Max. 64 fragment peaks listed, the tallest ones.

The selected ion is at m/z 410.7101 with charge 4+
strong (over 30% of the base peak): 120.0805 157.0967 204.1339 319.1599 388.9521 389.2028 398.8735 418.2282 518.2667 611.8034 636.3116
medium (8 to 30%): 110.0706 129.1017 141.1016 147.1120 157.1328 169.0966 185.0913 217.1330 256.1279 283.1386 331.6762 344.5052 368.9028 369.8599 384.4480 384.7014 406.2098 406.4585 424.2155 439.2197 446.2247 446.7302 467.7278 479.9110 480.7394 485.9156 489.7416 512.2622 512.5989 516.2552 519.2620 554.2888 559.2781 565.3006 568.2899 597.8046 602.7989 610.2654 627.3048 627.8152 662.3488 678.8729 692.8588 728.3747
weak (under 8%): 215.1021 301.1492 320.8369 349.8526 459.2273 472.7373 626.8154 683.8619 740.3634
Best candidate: SPAISFHHTPFVDGK 99%
Modifications: none
Formula: C76H110N20O21
Calculated mass: 1638.8154 Da
Precursor mass error: -2.5 ppm
Share of listed intensity explained: 69%
Cleavages seen: 13 of 14
Observed mass: 1638.811 Da
Residues the ladder does not order: S5-F6
Fragment ions: imm H = 110.0706, imm F = 120.0805, y1-18 = 129.1017, int. PA-28 = 141.1016, y1 = 147.1120, a2 = 157.0967, int. PA = 169.0966, b2 = 185.0913, y2 = 204.1339, int. VD = 215.1021, b3 = 256.1279, y3-18 = 301.1492, y3 = 319.1599, y6^2 = 331.6762, y14^4 = 388.9521, y14^4 13C = 389.2028, p-18^4 = 406.2098, p-17^4 = 406.4585, y4 = 418.2282, b8^2 = 439.2197, b9-18^2 = 480.7394, y13^3 = 485.9156, b9^2 = 489.7416, y14^3 = 518.2667, y9^2 = 519.2620, y5 = 565.3006, b11-18^2 = 602.7989, b11^2 = 611.8034, y11-18^2 = 627.3048, y11^2 = 636.3116, y6 = 662.3488, y12^2 = 692.8588, y13^2 = 728.3747, b7 = 740.3634

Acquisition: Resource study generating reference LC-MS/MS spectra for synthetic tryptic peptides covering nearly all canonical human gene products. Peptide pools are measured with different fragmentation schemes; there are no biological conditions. How were the ions fragmented? By HCD. Source: synthetic peptides.